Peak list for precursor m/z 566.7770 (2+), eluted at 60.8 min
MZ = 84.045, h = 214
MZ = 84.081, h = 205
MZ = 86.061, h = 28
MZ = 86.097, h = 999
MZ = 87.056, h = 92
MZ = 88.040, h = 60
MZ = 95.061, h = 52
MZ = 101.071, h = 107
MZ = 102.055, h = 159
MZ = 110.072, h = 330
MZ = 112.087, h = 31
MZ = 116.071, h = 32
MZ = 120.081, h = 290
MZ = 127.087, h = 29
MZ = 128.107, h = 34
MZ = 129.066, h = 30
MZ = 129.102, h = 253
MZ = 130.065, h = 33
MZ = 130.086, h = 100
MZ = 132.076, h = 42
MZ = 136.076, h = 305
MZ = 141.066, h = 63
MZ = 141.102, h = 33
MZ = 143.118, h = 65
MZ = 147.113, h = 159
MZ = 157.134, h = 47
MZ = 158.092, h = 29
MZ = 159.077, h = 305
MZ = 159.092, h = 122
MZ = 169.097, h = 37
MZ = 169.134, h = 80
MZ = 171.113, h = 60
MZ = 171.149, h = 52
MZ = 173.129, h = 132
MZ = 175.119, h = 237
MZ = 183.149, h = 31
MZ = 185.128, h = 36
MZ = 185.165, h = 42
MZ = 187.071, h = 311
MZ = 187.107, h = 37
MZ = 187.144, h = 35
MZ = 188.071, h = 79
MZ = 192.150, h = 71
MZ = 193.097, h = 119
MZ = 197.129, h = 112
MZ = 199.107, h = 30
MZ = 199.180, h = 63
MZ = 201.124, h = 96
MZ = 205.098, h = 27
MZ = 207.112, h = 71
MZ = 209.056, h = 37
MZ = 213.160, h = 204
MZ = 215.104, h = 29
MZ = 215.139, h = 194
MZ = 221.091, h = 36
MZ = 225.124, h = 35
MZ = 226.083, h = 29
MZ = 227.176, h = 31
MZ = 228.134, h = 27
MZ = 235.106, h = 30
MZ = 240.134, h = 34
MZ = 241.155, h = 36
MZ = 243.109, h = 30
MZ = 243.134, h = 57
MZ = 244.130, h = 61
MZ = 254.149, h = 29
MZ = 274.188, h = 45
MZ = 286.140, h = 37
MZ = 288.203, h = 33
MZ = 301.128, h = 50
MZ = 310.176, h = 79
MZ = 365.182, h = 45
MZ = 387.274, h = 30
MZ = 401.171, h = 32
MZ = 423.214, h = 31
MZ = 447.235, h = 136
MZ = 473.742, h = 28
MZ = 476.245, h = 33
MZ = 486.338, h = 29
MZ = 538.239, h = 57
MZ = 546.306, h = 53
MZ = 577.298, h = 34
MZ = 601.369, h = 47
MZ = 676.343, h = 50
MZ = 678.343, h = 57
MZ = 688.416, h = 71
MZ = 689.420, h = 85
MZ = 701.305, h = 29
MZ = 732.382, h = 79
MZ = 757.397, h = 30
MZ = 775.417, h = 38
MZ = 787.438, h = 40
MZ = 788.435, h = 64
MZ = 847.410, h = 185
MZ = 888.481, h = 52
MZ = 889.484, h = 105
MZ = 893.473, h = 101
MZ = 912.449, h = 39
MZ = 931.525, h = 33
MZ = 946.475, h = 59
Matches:
#1 DAVDWVHYK (0.99)
Share of listed intensity explained: 33%; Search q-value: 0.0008; Species: Homo sapiens; Neutral mass: 1131.539 Da
Fragment assignments: immonium K-NH3 84.081 | a1 88.040 | immonium H 110.072 | y1-H2O 129.102 | y1-NH3 130.086 | immonium Y 136.076 | y1 147.113 | a2 159.077 | immonium W 159.092 | b2 187.071 | b3 286.140 | y2 310.176 | b4 401.171 | int(WVH) 423.214 | y3 447.235 | y7^2 473.742 | int(DWVH) 538.239 | y4 546.306 | y5 732.382 | y6 847.410 | y7 946.475
Probably co-isolated: ELTGEDVLVR, 2+, precursor 565.81. Ions: y1 175.119 | b2 243.134 | y2 274.188 | y3 387.274 | y4 486.338 | y5 601.369 | y8 888.481

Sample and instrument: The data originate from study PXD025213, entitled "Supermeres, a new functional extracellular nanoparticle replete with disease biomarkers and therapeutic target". The sample under study is from Homo sapiens. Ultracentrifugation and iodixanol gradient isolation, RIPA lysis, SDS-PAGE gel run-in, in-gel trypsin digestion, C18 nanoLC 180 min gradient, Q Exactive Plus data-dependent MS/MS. Protein digestion was performed with trypsin. Precursors were fragmented using HCD; instrument: Q Exactive Plus.